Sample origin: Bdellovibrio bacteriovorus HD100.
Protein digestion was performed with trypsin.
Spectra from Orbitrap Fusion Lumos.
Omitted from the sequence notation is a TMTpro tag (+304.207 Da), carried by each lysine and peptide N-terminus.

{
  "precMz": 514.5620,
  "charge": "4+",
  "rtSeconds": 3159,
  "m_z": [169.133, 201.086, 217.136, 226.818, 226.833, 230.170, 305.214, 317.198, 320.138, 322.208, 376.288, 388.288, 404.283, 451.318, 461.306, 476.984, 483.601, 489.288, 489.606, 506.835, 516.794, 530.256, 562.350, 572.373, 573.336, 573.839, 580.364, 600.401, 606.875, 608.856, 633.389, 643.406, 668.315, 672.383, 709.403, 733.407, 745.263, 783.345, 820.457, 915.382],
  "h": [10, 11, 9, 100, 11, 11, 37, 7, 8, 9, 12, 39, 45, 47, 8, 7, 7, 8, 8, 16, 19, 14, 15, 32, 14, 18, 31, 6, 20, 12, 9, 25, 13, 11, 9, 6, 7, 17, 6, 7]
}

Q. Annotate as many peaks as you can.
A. 451.32 y1, 580.36 y2, 709.40 y3, 606.88 y5²⁺, 404.28 b1, 572.37 b3, 643.41 b4, 562.35 y2-H2O, 376.29 a1, 633.39 AEK internal, 305.21 intact tag

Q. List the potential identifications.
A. VPAAAEKAEEK
Confidence: near certain, 99%
Competing matches: n/a

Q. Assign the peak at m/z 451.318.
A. The peak at m/z 451.318 is the ion y1, which here means the last residue (K), charge 1+.

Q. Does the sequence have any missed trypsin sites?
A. Missed cleavages: 1; C-terminal to K7.

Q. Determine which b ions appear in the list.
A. b1, b3 and b4.